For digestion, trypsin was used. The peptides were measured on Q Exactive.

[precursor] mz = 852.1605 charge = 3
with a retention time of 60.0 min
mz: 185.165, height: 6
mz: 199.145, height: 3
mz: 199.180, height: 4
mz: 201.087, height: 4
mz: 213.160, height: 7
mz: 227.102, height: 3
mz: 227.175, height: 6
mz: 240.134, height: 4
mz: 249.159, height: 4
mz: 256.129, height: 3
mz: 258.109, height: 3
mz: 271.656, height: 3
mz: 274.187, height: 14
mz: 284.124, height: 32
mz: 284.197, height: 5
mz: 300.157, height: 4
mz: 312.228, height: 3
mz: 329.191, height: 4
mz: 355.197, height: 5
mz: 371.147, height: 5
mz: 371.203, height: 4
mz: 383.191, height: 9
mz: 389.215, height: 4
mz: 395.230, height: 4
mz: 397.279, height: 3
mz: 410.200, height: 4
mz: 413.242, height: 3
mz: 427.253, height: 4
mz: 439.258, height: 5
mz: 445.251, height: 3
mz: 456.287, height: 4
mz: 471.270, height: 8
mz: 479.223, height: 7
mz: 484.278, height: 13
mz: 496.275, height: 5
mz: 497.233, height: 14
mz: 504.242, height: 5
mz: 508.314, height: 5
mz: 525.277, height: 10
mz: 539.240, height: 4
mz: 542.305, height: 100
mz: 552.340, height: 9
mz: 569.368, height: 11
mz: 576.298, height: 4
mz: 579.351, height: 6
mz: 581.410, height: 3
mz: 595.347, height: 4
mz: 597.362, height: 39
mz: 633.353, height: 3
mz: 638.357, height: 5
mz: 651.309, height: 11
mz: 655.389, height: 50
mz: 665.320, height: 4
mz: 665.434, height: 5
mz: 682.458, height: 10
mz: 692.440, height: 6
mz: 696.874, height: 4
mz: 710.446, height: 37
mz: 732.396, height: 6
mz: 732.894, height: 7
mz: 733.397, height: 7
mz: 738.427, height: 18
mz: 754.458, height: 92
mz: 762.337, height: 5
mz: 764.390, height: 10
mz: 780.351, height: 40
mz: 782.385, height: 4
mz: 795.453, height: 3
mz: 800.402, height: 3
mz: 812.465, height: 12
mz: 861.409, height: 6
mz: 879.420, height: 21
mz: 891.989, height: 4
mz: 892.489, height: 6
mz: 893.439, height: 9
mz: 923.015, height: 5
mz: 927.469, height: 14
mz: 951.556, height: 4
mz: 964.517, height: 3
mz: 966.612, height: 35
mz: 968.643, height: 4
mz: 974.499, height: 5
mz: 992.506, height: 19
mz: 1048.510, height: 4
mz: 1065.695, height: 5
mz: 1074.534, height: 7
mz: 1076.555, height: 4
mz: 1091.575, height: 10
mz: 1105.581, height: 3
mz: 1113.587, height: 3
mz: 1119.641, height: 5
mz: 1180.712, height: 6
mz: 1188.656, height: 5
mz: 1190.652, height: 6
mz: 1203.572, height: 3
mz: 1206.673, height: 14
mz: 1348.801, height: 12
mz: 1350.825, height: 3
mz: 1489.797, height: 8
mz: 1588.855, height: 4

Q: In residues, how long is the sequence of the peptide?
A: 26 residues long.

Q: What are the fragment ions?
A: 185.165 [int(VL-CO)]; 199.145 [int(VV)]; 199.180 [a2]; 201.087 [int(AE)]; 213.160 [int(VL)]; 227.175 [b2]; 240.134 [int(PAA)]; 256.129 [int(PAS)]; 258.109 [int(AEG)]; 271.656 [y5 2+]; 284.124 [int(PAD)]; 284.197 [int(GLL)]; 300.157 [int(EGL)]; 312.228 [int(VLV)]; 355.197 [int(LPSG)]; 383.191 [int(PADV)]; 413.242 [int(EGLL)]; 427.253 [b4]; 445.251 [y4]; 484.278 [b5]; 496.275 [int(PADVL)]; 497.233 [int(PSGPAS)]; 525.277 [y5-NH3]; 542.305 [y5]; 569.368 [a6]; 579.351 [b6-H2O]; 595.347 [int(PADVLV)]; 597.362 [b6]; 638.357 [y6-NH3]; 655.389 [y6]; 692.440 [b7-H2O]; 710.446 [b7]; 754.458 [y7]; 923.015 [y19 2+]; 951.556 [b10]; 966.612 [y9]; 1119.641 [b12]; 1180.712 [y11]; 1188.656 [b13-H2O]; 1206.673 [b13]; 1348.801 [y13]; 1489.797 [b16]; 1588.855 [b17]

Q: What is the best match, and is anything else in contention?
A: LLAEGLLPSGPASPADVLVVIPAAQR - very high
Further peaks fit a co-eluting peptide: GTGIADTAYFGPEAEFYIFDDVR, 3+, precursor 852.06. Ions: 274.187 [y2]; 389.215 [y3]; 504.242 [y4]; 651.309 [y5]; 764.390 [y6]; 1074.534 [y8]; 1203.572 [y9]